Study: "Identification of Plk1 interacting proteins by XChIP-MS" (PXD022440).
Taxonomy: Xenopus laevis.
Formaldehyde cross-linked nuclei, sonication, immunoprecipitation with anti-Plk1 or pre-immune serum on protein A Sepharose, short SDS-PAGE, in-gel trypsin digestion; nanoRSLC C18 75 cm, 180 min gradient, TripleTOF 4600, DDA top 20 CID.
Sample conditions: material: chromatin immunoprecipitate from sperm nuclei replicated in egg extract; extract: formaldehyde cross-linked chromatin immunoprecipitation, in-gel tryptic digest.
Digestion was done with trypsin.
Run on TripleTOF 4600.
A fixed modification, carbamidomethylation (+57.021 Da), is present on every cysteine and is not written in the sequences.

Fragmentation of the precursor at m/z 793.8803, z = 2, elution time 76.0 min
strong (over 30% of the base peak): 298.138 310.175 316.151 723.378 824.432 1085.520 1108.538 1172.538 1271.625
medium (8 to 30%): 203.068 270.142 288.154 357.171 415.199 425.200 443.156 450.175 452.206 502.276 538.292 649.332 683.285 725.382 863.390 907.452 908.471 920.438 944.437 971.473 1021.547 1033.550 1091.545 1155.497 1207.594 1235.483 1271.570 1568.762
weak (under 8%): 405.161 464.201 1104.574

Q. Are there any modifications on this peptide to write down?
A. Yes, report oxidation on M7.

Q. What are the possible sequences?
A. DSIVSNM(+15.99)TGQLDYK
Confidence: 99%

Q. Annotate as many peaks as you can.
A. {"b2": 203.068, "a3": 288.154, "b3-H2O": 298.138, "y2": 310.175, "b3": 316.151, "y3": 425.200, "y4": 538.292, "y5-NH3": 649.332, "y6": 723.378, "y7": 824.432, "y8-CH4SO": 907.452, "y8": 971.473, "y9": 1085.520, "y10-CH4SO": 1108.538, "y10-NH3": 1155.497, "y10": 1172.538, "y11-CH4SO": 1207.594, "y11": 1271.570}

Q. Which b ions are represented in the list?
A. b2 and b3.

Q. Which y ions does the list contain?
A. y2, y3, y4, y6, y7, y8, y9, y10 and y11.

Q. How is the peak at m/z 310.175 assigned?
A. The identity of the m/z 310.175 peak is y2: the last 2 residues (YK), charge 1+.